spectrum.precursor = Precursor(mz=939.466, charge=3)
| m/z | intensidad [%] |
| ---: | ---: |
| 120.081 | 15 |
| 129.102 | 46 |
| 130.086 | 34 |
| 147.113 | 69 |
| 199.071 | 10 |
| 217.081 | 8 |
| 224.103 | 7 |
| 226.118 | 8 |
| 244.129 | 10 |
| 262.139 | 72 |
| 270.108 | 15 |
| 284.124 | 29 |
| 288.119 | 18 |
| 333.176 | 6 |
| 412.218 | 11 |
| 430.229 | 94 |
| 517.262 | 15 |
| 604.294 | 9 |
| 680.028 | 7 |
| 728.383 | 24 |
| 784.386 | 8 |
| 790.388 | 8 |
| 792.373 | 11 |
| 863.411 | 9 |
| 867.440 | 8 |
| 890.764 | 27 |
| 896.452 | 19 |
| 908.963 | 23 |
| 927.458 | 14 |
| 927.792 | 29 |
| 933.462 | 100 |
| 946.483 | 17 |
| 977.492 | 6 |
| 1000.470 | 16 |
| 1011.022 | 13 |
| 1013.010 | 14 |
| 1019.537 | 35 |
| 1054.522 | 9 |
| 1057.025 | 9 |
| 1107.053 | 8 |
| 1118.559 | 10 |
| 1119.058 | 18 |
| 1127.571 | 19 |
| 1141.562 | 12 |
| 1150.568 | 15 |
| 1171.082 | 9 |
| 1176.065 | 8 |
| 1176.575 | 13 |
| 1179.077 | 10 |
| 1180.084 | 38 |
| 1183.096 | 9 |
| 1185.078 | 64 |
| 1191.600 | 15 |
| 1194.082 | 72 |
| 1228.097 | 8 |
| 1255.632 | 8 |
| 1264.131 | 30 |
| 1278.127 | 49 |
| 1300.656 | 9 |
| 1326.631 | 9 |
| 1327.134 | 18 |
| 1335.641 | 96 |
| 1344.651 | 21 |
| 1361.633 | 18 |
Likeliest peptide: ESAFQSEPRISESLVRHASTSSPADK
Estimated confidence: confident, 99%
Chemical formula: C118H190N36O44
Calculated mass: 2815.3737 Da
Observed mass: 2815.376 Da
Order not shown by the fragments: S6-E7, P8-E12, S13-L14, V15-R16, S19-T20
Ion assignments: 120.081 F immonium, 129.102 y1-H2O, 130.086 y1-NH3, 147.113 y1, 199.071 b2-H2O, 217.081 b2, 244.129 y2-H2O, 262.139 y2, 270.108 b3-H2O, 284.124 internal-PAD, 288.119 b3, 333.176 y3, 412.218 y4-H2O, 430.229 y4, 517.262 y5, 604.294 y6, 728.383 y14++, 784.386 y15-NH3++, 792.373 y8, 863.411 y9, 867.440 y24+++, 896.452 y25+++, 908.963 b16++, 933.462 precursor-H2O+++, 977.492 b17++, 1000.470 y10, 1011.022 y19-NH3++, 1013.010 b18++, 1019.537 y19++, 1107.053 b20++, 1118.559 y21-H2O++, 1119.058 y21-NH3++, 1127.571 y21++, 1141.562 b21-H2O++, 1150.568 b21++, 1183.096 y22-NH3++, 1185.078 b22-H2O++, 1191.600 y22++, 1194.082 b22++, 1255.632 y12, 1278.127 b24++, 1300.656 y24++, 1326.631 b25-H2O++, 1327.134 b25-NH3++, 1335.641 b25++, 1361.633 b12

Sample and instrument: Digested with trypsin. The fragmentation method was HCD, and the measurements were made on Orbitrap Exploris 480.